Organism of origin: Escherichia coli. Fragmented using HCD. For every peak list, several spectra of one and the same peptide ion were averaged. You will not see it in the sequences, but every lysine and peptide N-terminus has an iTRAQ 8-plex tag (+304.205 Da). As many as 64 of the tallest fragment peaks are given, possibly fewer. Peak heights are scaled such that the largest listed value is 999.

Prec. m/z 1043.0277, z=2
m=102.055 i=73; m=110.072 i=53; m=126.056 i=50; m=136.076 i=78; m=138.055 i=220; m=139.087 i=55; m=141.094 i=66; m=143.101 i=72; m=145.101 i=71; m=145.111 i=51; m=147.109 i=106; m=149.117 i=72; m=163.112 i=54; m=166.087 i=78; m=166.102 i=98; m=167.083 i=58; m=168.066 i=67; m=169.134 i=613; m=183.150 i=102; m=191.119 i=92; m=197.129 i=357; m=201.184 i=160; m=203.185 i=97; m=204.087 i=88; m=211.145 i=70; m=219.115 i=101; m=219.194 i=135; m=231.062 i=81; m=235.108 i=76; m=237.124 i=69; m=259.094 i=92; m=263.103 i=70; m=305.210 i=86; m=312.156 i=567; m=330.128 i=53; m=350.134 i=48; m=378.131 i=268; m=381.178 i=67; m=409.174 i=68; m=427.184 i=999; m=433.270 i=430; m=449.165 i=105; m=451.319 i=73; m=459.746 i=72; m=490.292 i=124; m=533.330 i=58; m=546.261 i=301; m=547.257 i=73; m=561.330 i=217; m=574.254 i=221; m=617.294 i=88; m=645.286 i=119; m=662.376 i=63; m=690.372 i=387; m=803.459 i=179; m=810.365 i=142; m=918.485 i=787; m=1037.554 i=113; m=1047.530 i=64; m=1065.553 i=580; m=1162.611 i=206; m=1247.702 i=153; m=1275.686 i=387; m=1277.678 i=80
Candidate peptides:
  QGAELDFPIPVDDFAF | 0.99
Mods: only the fixed ones
Formula: C91[13C]7H141N20[15N]O29
Calculated monoisotopic mass: 2084.0409 Da
Protein's organism: Escherichia coli
Order not shown by the fragments: P10-F14
Fragment assignments: [(102.055, "imm. E"), (166.087, "y1"), (219.115, "y2-18"), (237.124, "y2"), (305.210, "intact tag"), (312.156, "PVD internal"), (330.128, "VDD internal"), (378.131, "DDF internal"), (427.184, "PVDD internal"), (433.270, "b1"), (449.165, "DDFA internal"), (490.292, "b2"), (533.330, "a3"), (561.330, "b3"), (574.254, "PVDDF internal"), (645.286, "PVDDFA internal"), (662.376, "a4"), (690.372, "b4"), (803.459, "b5"), (810.365, "y7"), (918.485, "b6"), (1037.554, "a7"), (1047.530, "b7-18"), (1065.553, "b7"), (1162.611, "b8"), (1247.702, "a9"), (1275.686, "b9")]